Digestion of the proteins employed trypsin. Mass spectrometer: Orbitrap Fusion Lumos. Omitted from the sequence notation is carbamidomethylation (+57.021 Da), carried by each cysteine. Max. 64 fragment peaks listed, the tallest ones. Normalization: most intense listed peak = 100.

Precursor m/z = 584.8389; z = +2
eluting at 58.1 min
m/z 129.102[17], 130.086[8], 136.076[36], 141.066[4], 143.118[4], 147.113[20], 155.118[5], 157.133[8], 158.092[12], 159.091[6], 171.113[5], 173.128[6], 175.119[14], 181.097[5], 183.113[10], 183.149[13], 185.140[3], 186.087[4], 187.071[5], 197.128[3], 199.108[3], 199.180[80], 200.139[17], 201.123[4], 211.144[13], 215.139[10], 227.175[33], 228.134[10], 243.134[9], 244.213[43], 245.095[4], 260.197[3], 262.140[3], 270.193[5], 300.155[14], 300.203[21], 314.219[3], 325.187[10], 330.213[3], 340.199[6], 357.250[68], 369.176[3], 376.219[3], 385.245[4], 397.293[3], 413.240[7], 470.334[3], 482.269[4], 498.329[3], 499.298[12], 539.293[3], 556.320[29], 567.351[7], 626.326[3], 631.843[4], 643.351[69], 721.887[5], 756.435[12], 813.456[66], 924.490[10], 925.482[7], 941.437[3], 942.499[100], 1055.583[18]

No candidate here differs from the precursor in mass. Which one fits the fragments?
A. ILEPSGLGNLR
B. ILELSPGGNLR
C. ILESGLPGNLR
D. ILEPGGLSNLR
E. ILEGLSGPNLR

Result: E, ILEGLSGPNLR. Matched b and y ion counts: 5 for A, 5 for B, 6 for C, 5 for D and 10 for E.

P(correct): 0.99
Fragment matches: int. GL-CO at 143.118, y1-NH3+ at 158.092, int. GL at 171.113, int. LS-CO at 173.128, y1+ at 175.119, int. LS-H2O at 183.113, int. EG at 187.071, a2+ at 199.180, int. NL-CO at 200.139, int. LS at 201.123, int. LE-CO at 215.139, b2+ at 227.175, int. NL at 228.134, int. LE at 243.134, y2-H2O+ at 270.193, int. LEG at 300.155, int. PNL at 325.187, a4+ at 385.245, b4+ at 413.240, y4-NH3+ at 482.269, y4+ at 499.298, y5-NH3+ at 539.293, y5+ at 556.320, y6-NH3+ at 626.326, y6+ at 643.351, y7+ at 756.435, y8+ at 813.456, y9-H2O+ at 924.490, y9+ at 942.499, y10+ at 1055.583